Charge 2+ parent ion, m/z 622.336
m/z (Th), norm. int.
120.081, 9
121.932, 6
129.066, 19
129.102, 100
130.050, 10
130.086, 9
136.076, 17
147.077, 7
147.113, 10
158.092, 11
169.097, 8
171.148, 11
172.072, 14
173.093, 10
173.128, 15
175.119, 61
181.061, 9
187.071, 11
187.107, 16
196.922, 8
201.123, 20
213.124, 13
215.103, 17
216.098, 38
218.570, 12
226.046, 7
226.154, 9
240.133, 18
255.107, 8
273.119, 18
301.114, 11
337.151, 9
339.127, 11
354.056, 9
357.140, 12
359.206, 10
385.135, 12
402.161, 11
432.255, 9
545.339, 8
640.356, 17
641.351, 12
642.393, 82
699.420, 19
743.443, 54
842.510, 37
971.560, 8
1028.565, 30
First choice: TNGEVTPLKER (prob. 99%)
Chemical formula: C52H90N16O19
Theoretical neutral mass: 1242.6568 Da
Share of listed intensity explained: 52%
Bonds covered: 8 of 10
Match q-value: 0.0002
From protein: Palmitoyl-protein thioesterase 1 (AFUA_3G14060, Q4WYS3)
Order taken from the database: T1-N2, K9-E10
Peak labels:
158.092 y1-NH3
172.072 int NG
173.128 int VT-CO
175.119 y1
187.071 int GE
201.123 int VT
216.098 b2
255.107 b3-H2O
273.119 b3
301.114 int NGE
385.135 b4-NH3
402.161 b4
432.255 y3
545.339 y4
642.393 y5
743.443 y6
842.510 y7
971.560 y8
1028.565 y9

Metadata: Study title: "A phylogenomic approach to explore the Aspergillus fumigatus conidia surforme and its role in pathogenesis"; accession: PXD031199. Recorded for this sample: material: conidial surface peptides (trypsin shaving); medium: potato dextrose agar. Peptides were produced with trypsin as the protease. Data acquired on Q Exactive HF.